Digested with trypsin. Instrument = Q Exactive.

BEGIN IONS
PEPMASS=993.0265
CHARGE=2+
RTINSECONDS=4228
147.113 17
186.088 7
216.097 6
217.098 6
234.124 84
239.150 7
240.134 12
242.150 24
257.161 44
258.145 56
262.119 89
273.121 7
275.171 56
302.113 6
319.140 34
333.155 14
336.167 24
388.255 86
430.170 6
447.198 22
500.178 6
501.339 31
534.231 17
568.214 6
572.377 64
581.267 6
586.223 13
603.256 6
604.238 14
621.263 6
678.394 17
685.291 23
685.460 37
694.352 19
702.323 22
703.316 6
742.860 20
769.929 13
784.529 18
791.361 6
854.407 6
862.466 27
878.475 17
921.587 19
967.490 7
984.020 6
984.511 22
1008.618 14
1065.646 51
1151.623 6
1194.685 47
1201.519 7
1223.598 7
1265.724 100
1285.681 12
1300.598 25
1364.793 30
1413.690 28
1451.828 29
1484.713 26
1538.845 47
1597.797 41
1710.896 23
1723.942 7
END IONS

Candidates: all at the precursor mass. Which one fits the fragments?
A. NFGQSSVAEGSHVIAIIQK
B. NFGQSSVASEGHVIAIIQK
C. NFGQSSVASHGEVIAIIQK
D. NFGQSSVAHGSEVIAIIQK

NFGQSSVAEGSHVIAIIQK, labeled A.

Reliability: secure
Explained peaks: 147.113 = y1 +K, 275.171 = y2 +Q, 388.255 = y3 +I, 501.339 = y4 +I, 572.377 = y5 +A, 685.460 = y6 +I, 784.529 = y7 +V, 921.587 = y8 +H, 1008.618 = y9 +S, 1065.646 = y10 +G, 1194.685 = y11 +E, 1265.724 = y12 +A, 1364.793 = y13 +V, 1451.828 = y14 +S, 1538.845 = y15 +S, 769.929 = y15^2, 1723.942 = y17 +GQ, 862.466 = y17^2, 262.119 = b2 +NF, 319.140 = b3 +G, 447.198 = b4 +Q, 534.231 = b5 +S, 621.263 = b6 +S, 791.361 = b8 +VA, 1201.519 = b12, 1300.598 = b13 +V, 1413.690 = b14 +I, 1484.713 = b15 +A, 742.860 = b15^2, 1597.797 = b16 +I, 1710.896 = b17 +I, 257.161 = y2-H2O, 258.145 = y2-NH3, 302.113 = b3-NH3, 430.170 = b4-NH3, 603.256 = b6-H2O, 604.238 = b6-NH3, 702.323 = b7-H2O, 234.124 = a2, 984.020 = parent-H2O^2, 984.511 = parent-NH3^2, 186.088 = internal GQ, 216.097 = internal QS, 242.150 = internal IQ, 273.121 = internal GQS, 333.155 = internal FGQ